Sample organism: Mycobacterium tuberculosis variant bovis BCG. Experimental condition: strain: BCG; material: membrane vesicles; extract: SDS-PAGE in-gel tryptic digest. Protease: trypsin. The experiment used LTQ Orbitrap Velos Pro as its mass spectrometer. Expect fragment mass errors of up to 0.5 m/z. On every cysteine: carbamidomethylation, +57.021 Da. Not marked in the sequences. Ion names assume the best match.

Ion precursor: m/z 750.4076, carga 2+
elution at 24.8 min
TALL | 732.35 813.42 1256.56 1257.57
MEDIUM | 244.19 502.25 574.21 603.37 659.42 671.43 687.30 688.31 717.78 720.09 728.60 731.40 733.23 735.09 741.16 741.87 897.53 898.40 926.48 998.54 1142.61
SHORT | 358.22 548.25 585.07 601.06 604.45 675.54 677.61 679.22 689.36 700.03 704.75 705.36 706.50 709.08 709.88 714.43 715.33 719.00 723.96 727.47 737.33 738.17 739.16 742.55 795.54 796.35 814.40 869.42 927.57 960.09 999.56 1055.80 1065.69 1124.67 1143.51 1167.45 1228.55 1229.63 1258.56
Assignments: 244.19: y2, 358.22: y3, 502.25: y5, 574.21: b5, 603.37: y6, 604.45: y6 M+1, 659.42: a6, 671.43: y12++, 677.61: b13++, 687.30: b6, 688.31: b6 M+1, 741.16: parent-H2O++, 813.42: y8, 814.40: y8 M+1, 897.53: b8, 898.40: b8 M+1, 926.48: y9, 927.57: y9 M+1, 998.54: b9, 999.56: b9 M+1, 1065.69: y10-NH3, 1124.67: b11-H2O, 1142.61: b11, 1143.51: b11 M+1, 1256.56: b12, 1257.57: b12 M+1
ID: SACVRIPITGSNPK - confident
PTMs: only the fixed ones; Formula: C63H110N20O20S; Theoretical neutral mass: 1498.7926 Da; Precursor mass error: +5.4 ppm; Explained intensity: 56%; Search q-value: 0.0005; Residues whose order the peaks leave open: S1-A2, C3-R5, P7-I8, G10-S11